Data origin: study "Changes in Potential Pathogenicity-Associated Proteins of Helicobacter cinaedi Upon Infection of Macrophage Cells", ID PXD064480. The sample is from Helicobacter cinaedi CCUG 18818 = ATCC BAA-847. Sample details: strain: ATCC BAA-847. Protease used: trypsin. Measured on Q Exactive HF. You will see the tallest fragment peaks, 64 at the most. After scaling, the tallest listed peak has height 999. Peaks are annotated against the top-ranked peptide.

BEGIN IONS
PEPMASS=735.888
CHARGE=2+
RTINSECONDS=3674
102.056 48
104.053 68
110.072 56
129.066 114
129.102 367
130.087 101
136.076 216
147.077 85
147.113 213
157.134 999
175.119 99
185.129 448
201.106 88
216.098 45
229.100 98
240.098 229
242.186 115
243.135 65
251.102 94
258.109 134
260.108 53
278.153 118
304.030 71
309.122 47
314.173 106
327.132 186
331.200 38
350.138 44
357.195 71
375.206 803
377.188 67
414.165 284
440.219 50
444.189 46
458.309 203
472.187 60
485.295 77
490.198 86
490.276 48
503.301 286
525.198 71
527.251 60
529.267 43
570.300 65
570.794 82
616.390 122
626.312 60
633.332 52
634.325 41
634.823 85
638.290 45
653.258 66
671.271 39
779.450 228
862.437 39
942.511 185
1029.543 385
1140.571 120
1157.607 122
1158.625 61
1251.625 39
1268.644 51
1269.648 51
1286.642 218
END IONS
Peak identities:
  147.113 y1
  278.153 y2
  375.206 y3
  503.301 y4
  616.390 y5
  779.450 y6
  942.511 y7
  1029.543 y8
  1157.607 y9
  1286.642 y10
  185.129 b2
  314.173 b3
  529.267 b5
  129.102 y1-H2O
  130.087 y1-NH3
  357.195 y3-H2O
  1140.571 y9-NH3
  570.300 y9-H2O++
  570.794 y9-NH3++
  1268.644 y10-H2O
  634.823 y10-H2O++
  157.134 a2
  201.106 internal PM-CO
  216.098 internal QS
  229.100 internal PM
  240.098 internal EQ-H2O
  242.186 internal LK
  243.135 internal IE
  251.102 internal SY
  258.109 internal EQ
  327.132 internal YY
  414.165 internal SYY
  440.219 internal YYL
  527.251 internal SYYL
  102.056 immonium E
  104.053 immonium M
  136.076 immonium Y
  1269.648 y10-H2O iso1
Peptide: AIEQSYYLKPMK - firm
Modified residues: none
Monoisotopic mass: 1469.7588 Da
Matched intensity: 80%
Backbone bonds with an ion: 10 of 11
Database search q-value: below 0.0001
Protein match: YhcH/YjgK/YiaL family protein (HCBAA847_0991, A0AAI8MMA6)
Location: 65-76